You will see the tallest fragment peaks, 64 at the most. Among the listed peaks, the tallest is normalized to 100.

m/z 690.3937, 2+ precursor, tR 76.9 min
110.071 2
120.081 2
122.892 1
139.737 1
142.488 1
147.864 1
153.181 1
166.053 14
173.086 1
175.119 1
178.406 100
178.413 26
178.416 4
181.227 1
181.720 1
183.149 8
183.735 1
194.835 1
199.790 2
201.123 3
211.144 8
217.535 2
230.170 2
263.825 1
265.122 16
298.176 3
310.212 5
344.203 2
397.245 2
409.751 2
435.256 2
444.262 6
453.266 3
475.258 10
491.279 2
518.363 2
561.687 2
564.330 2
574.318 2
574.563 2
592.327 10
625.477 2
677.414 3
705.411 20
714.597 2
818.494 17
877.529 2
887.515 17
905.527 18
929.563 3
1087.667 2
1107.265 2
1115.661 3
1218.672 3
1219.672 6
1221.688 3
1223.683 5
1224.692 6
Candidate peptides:
- (tmtpro)-GETLLSPLVM(ox)	secure
PTMs: a TMTpro tag on the N-terminus and oxidation on M10; Molecular formula: C55[13C]7H107N11[15N]2O19S; Calculated monoisotopic mass: 1378.7702 Da; Error: +1.9 ppm; Explained intensity: 41%; Bonds covered: 7 of 9; Protein: Tight junction protein 1 (TJP1, Q07157); Residues: 1690-1699; Residues the ladder does not order: G1-E2, P7-L8
Peak identities: 705.411 b4, 905.527 b6, 887.515 b6-18, 818.494 b5, 265.122 y2, 166.053 y1, 475.258 y4, 592.327 b3, 310.212 int(PLV), 201.123 y2-64, 677.414 a4, 298.176 int(LSP), 1115.661 b8, 877.529 a6, 1087.667 a8, 574.318 b3-18, 397.245 int(SPLV), 491.279 b2, 564.330 a3

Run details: Organism: Homo sapiens. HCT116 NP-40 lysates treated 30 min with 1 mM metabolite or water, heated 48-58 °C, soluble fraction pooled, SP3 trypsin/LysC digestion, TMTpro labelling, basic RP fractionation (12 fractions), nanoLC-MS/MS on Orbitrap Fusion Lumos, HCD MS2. Experimental condition: strain: HCT116; material: cell lysate; extract: soluble fraction after 48-58 °C heat gradient; multiplexed treatments: water control, O-acetyl-ADP-ribose, ADP-ribose, nicotinamide, NAD, AMP (1 mM each). The peptides result from digestion with trypsin. Tandem mass spectra were obtained on Orbitrap Fusion Lumos by means of HCD fragmentation.